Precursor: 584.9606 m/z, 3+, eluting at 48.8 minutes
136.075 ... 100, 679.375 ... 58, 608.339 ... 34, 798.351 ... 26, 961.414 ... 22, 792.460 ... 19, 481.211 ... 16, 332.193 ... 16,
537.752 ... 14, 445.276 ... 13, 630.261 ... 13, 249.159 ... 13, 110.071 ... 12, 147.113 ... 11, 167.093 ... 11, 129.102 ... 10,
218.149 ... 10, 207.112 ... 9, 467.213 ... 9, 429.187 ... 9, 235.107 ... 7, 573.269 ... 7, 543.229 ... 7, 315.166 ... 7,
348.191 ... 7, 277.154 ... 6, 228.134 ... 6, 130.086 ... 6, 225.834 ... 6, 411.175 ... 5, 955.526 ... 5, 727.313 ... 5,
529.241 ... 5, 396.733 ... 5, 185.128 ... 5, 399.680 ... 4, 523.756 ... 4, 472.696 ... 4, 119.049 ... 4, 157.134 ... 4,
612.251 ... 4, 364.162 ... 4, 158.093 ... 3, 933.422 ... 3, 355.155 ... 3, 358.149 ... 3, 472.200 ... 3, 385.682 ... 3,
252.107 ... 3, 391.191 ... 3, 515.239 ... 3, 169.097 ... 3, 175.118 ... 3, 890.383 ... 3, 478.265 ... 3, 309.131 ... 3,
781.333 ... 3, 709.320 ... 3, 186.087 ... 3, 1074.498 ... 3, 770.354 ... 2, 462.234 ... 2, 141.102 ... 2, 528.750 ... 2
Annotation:
| m/z | ion |
|---|---|
| 147.113 | y1 |
| 218.149 | y2 |
| 332.193 | y3 |
| 445.276 | y4 |
| 608.339 | y5 |
| 679.375 | y6 |
| 792.460 | y7 |
| 396.733 | y7(2+) |
| 955.526 | y8 |
| 478.265 | y8(2+) |
| 235.107 | b2 |
| 429.187 | b3 |
| 543.229 | b4 |
| 630.261 | b5 |
| 727.313 | b6 |
| 364.162 | b6(2+) |
| 798.351 | b7 |
| 399.680 | b7(2+) |
| 961.414 | b8 |
| 481.211 | b8(2+) |
| 1074.498 | b9 |
| 537.752 | b9(2+) |
| 573.269 | b10(2+) |
| 129.102 | y1-H2O |
| 130.086 | y1-NH3 |
| 315.166 | y3-NH3 |
| 411.175 | b3-H2O |
| 612.251 | b5-H2O |
| 355.155 | b6-H2O(2+) |
| 472.200 | b8-H2O(2+) |
| 472.696 | b8-NH3(2+) |
| 528.750 | b9-H2O(2+) |
| 529.241 | b9-NH3(2+) |
| 207.112 | a2 |
| 770.354 | a7 |
| 933.422 | a8 |
| 141.102 | int(PA-CO) |
| 157.134 | int(LA-CO) |
| 158.093 | int(NA-CO) |
| 169.097 | int(PA) |
| 185.128 | int(LA) |
| 186.087 | int(NA) |
| 228.134 | int(IN) |
| 249.159 | int(YL-CO) |
| 277.154 | int(YL) |
| 309.131 | int(H[+57.0215]N) |
| 348.191 | int(AYL) |
| 358.149 | int(YH[+57.0215]) |
| 462.234 | int(AYIN) |
| 110.071 | Imm-H |
| 136.075 | Imm-Y |
Plausible peptides:
  AYH[+57.0215]NSPAYLAYINAK	good, 85%
Elemental formula: C81H117N21O23
Explained intensity: 90%
Bond coverage: 13 of 14
Taxon: Homo sapiens
Observed mass: 1751.860 Da
Order not fixed by the main ion series: A1-Y2

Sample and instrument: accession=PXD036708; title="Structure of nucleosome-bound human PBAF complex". Sampled organism(s): Homo sapiens. Structural study of the recombinant 13-subunit human PBAF chromatin remodeling complex bound to an in vitro acetylated nucleosome in the ADP-BeF3 state. Cross-linking mass spectrometry of the PBAF-nucleosome complex supported cryo-EM model building; the three runs are repeat injections of one cross-linked sample. Experimental condition: strain: Expi293F; material: purified recombinant PBAF complex bound to acetylated nucleosome; treatment: DSS cross-linking with ADP-BeF3. Enzymatic digestion was performed using trypsin. Peptides were fragmented with HCD and the spectra were recorded on Q Exactive.